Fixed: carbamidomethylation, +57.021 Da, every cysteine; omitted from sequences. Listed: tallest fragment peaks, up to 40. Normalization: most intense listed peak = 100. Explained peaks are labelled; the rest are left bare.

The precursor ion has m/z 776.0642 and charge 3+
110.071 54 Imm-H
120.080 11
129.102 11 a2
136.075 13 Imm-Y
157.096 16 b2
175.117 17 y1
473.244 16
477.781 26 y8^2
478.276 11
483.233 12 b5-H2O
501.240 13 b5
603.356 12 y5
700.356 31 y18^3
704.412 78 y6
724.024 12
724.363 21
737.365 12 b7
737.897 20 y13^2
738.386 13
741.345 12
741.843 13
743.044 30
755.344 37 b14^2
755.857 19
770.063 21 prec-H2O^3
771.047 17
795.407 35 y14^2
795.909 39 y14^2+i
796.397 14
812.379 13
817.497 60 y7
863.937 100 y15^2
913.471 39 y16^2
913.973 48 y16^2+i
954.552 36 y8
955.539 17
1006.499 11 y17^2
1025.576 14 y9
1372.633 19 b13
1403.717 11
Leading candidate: VGASWVHDAYSQAHLTLMALR (almost certain, 99%)
PTMs: none
Chemical formula: C104H160N30O29S
Calculated monoisotopic mass: 2325.1688 Da
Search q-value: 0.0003
Protein: pre-rRNA 2'-O-ribose RNA methyltransferase FTSJ3 (FTSJ3, Q8IY81)
Residues: 122-142
Cleavage: one end was not made by the enzyme
Residues whose order the peaks leave open: V1-G2, A9-Q12, L17-L20

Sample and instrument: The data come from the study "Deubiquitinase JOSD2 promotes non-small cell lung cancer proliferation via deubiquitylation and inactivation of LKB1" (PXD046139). Sample source (organism): Homo sapiens. Sample details: material: cell lysate affinity pull-down. Protein cleavage by trypsin. MS instrument: Q Exactive Plus | fragmentation: HCD.